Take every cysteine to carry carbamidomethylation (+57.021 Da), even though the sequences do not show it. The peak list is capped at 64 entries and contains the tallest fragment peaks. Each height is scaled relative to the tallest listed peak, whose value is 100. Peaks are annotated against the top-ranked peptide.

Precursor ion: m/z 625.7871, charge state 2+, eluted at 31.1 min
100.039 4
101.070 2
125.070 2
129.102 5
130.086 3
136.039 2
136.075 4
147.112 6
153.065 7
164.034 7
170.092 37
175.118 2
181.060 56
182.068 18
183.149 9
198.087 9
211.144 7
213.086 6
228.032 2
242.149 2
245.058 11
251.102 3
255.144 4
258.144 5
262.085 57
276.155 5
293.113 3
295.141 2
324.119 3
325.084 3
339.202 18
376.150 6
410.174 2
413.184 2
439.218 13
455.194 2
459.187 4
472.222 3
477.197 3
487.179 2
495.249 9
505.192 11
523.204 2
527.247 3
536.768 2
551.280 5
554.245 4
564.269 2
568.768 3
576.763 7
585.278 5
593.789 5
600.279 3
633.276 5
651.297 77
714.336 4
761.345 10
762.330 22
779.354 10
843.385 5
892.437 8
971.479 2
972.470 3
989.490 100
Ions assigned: y1+ +K (147.112), y2+ +E (276.155), y3+ +Y (439.218), y4+ +D (554.245), y5+ +P (651.297), y6+ +Q (779.354), y7+ +L (892.437), y8+ +P (989.490), y8++ (495.249), y9++ +M(ox) (568.768), b2+ +NM(ox) (262.085), b4+ +PL (472.222), b5+ +Q (600.279), y1-H2O+ (129.102), y1-NH3+ (130.086), y2-H2O+ (258.144), y6-H2O+ (761.345), y6-NH3+ (762.330), y8-H2O+ (971.479), y8-NH3+ (972.470), y9-CH4SO++ (536.768), b2-CH4SO+ (198.087), b2-NH3+ (245.058), b3-CH4SO+ (295.141), b4-NH3+ (455.194), prec-CH4SO++ (593.789), internal PL-CO (183.149), internal PL (211.144), internal PD (213.086), internal LQ (242.149), internal YE (293.113), internal PLQ (339.202), internal PDY (376.150), internal PDYE (505.192), internal PLQPD (551.280), imm. Q (101.070), imm. Y (136.075)
Assignment: NM(ox)PLQPDYEK - near certain, 99%
Theoretical neutral mass: 1249.5649 Da | Intensity explained: 70% | Precursor neutral mass: 1249.560 Da | Residues whose order the peaks leave open: none

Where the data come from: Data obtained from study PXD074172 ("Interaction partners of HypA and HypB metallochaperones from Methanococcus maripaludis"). Organism: Methanococcus maripaludis. The digesting enzyme was trypsin. The instrument in this experiment was Orbitrap Fusion Lumos.